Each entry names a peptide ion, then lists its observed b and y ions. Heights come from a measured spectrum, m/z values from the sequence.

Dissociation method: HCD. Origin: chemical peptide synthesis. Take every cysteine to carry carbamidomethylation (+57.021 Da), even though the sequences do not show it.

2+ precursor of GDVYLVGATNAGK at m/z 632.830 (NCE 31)
MZ=147.113|INT=29.6 y1
MZ=173.056|INT=17.9 b2
MZ=204.134|INT=13.5 y2
MZ=272.124|INT=64.3 b3
MZ=275.171|INT=17.2 y3
MZ=359.198|INT=5.4 y8(2+)
MZ=389.214|INT=28.1 y4
MZ=435.187|INT=19.6 b4
MZ=490.262|INT=15.2 y5
MZ=548.271|INT=27.6 b5
MZ=561.299|INT=12.2 y6
MZ=604.320|INT=4.3 y12(2+)
MZ=618.321|INT=100.0 y7
MZ=647.340|INT=7.5 b6
MZ=717.389|INT=82.0 y8
MZ=775.398|INT=4.1 b8
MZ=830.473|INT=47.0 y9
MZ=993.536|INT=25.5 y10
MZ=1061.526|INT=0.5 b11
MZ=1092.605|INT=0.4 y11

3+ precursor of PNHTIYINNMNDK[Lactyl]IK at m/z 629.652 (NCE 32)
MZ=147.113|INT=98.6 y1
MZ=212.103|INT=29.7 b2
MZ=225.608|INT=6.1 b4(2+)
MZ=260.197|INT=40.1 y2
MZ=282.150|INT=27.1 b5(2+)
MZ=349.162|INT=38.2 b3
MZ=363.682|INT=46.6 b6(2+)
MZ=410.715|INT=5.2 y6(2+)
MZ=420.224|INT=18.7 b7(2+)
MZ=450.210|INT=73.9 b4
MZ=460.313|INT=57.5 y3
MZ=467.737|INT=3.8 y7(2+)
MZ=477.246|INT=33.9 b8(2+)
MZ=524.758|INT=6.6 y8(2+)
MZ=534.267|INT=21.1 b9(2+)
MZ=563.294|INT=100.0 b5
MZ=575.340|INT=90.7 y4
MZ=581.300|INT=2.2 y9(2+)
MZ=599.787|INT=4.3 b10(2+)
MZ=689.383|INT=93.5 y5
MZ=726.357|INT=79.7 b6
MZ=769.898|INT=1.8 y12(2+)
MZ=820.423|INT=32.5 y6
MZ=839.441|INT=11.5 b7
MZ=934.466|INT=17.4 y7
MZ=953.484|INT=10.7 b8
MZ=1048.509|INT=13.0 y8
MZ=1067.527|INT=0.6 b9
MZ=1161.593|INT=0.4 y9

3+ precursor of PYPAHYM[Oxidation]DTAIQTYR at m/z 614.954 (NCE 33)
MZ=175.119|INT=25.9 y1
MZ=261.123|INT=21.2 b2
MZ=284.148|INT=2.0 y4(2+)
MZ=338.182|INT=6.0 y2
MZ=358.176|INT=3.0 b3
MZ=439.230|INT=9.3 y3
MZ=566.272|INT=4.7 b5
MZ=567.289|INT=20.7 y4
MZ=680.373|INT=14.8 y5
MZ=707.825|INT=35.7 y11(2+)
MZ=743.343|INT=7.2 y12(2+)
MZ=751.410|INT=12.5 y6
MZ=791.870|INT=60.6 y13(2+)
MZ=852.457|INT=16.6 y7
MZ=873.401|INT=11.1 y14(2+)
MZ=967.484|INT=100.0 y8
MZ=1114.520|INT=16.2 y9
MZ=1163.483|INT=4.1 b10
MZ=1277.583|INT=17.7 y10

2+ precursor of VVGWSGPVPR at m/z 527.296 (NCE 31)
MZ=175.119|INT=53.1 y1
MZ=199.144|INT=20.9 b2
MZ=256.166|INT=10.3 b3
MZ=263.161|INT=1.0 y5(2+)
MZ=272.172|INT=14.4 y2
MZ=399.716|INT=1.0 y7(2+)
MZ=442.245|INT=7.4 b4
MZ=468.293|INT=10.8 y4
MZ=525.314|INT=30.7 y5
MZ=529.277|INT=3.8 b5
MZ=612.346|INT=67.5 y6
MZ=798.426|INT=15.3 y7
MZ=855.447|INT=100.0 y8
MZ=954.516|INT=7.2 y9

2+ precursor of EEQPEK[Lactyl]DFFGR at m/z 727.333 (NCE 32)
MZ=175.119|INT=51.1 y1
MZ=232.140|INT=22.3 y2
MZ=259.092|INT=9.9 b2
MZ=321.156|INT=1.3 y5(2+)
MZ=379.209|INT=12.8 y3
MZ=387.151|INT=9.8 b3
MZ=421.214|INT=6.5 y6(2+)
MZ=484.204|INT=14.6 b4
MZ=485.735|INT=5.8 y7(2+)
MZ=526.277|INT=21.0 y4
MZ=534.261|INT=64.8 y8(2+)
MZ=613.246|INT=5.6 b5
MZ=641.304|INT=41.3 y5
MZ=662.812|INT=2.7 y10(2+)
MZ=841.420|INT=14.3 y6
MZ=970.463|INT=9.4 y7
MZ=1067.516|INT=100.0 y8
MZ=1195.574|INT=1.8 y9

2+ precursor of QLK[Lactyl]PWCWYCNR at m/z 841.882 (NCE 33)
MZ=175.119|INT=23.2 y1
MZ=242.150|INT=24.8 b2
MZ=289.162|INT=9.8 y2
MZ=442.266|INT=100.0 b3
MZ=725.398|INT=2.4 b5

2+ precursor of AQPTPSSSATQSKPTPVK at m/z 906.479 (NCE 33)
MZ=200.103|INT=69.7 b2
MZ=343.234|INT=15.7 y3
MZ=541.334|INT=16.7 y5
MZ=707.880|INT=100.0 y14(2+)
MZ=806.931|INT=31.7 y16(2+)
MZ=1056.605|INT=22.5 y10
MZ=1143.637|INT=13.6 y11
MZ=1317.701|INT=22.7 y13
MZ=1414.754|INT=67.2 y14
MZ=1612.854|INT=34.0 y16

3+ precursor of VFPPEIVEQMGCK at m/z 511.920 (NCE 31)
MZ=147.113|INT=99.6 y1
MZ=247.144|INT=22.2 b2
MZ=248.106|INT=1.5 y4(2+)
MZ=307.143|INT=16.2 y2
MZ=364.165|INT=55.9 y3
MZ=376.657|INT=4.3 y6(2+)
MZ=441.250|INT=31.9 b4
MZ=495.205|INT=100.0 y4
MZ=547.254|INT=0.9 y9(2+)
MZ=570.292|INT=15.5 b5
MZ=595.781|INT=12.4 y10(2+)
MZ=623.264|INT=46.3 y5
MZ=644.307|INT=58.6 y11(2+)
MZ=683.376|INT=46.4 b6
MZ=752.307|INT=52.0 y6
MZ=782.445|INT=11.9 b7
MZ=851.375|INT=9.1 y7
MZ=911.487|INT=5.4 b8
MZ=964.459|INT=8.9 y8
MZ=1093.502|INT=1.5 y9
MZ=1190.554|INT=3.6 y10